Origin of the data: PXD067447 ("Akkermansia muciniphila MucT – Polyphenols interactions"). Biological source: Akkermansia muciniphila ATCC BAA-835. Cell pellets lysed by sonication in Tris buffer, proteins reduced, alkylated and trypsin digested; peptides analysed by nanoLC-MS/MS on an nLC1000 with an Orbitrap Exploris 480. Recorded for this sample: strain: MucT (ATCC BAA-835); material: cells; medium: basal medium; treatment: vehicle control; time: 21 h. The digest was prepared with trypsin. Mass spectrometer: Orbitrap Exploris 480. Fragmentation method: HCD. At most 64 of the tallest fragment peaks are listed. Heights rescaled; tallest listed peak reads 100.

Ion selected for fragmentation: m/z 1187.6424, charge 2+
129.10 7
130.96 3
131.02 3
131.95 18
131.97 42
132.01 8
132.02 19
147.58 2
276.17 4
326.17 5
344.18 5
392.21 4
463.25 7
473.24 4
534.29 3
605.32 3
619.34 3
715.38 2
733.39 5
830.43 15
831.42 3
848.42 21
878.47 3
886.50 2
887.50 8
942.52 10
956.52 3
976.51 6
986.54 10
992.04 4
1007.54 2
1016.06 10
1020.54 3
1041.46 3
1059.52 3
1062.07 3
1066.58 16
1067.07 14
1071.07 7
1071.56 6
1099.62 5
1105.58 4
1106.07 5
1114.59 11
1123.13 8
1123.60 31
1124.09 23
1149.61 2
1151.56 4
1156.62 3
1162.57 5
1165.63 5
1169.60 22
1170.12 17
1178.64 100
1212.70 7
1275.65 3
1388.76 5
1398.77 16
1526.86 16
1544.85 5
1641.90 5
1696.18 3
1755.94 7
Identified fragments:
392.21	y4
463.25	y5
534.29	y6
605.32	y7
830.43	y9
986.54	y10
1099.62	y11
1212.70	y12
1398.77	y14
1526.86	y15
1755.94	y17
878.47	y17^2
942.52	y18^2
1016.06	y19^2
1066.58	y20^2
1123.13	y21^2
344.18	b3
619.34	b5
733.39	b6
848.42	b7
976.51	b8
1162.57	b10
1275.65	b11
1544.85	b13
1641.90	b14
956.52	b17^2
992.04	b18^2
1020.54	b19^2
1071.07	b20^2
1114.59	b21^2
129.10	y1-H2O
1007.54	y19-NH3^2
326.17	b3-H2O
473.24	b4-H2O
715.38	b6-H2O
1062.07	b20-H2O^2
1105.58	b21-H2O^2
1106.07	b21-NH3^2
1178.64	precursor-H2O^2
276.17	int FK
Suggested sequence: EITFKNDKGEIIRPQAAAGTSK (confidence 99%)
Mods: none
Share of listed intensity explained: 59%
Bond coverage: 20 of 21
Protein match: Glycoside hydrolase family 2 sugar binding (Amuc_0290, B2UMS6)
Residues: 176-197
Species: Akkermansia muciniphila
Measured neutral mass: 2373.270 Da
Order taken from the database: G9-E10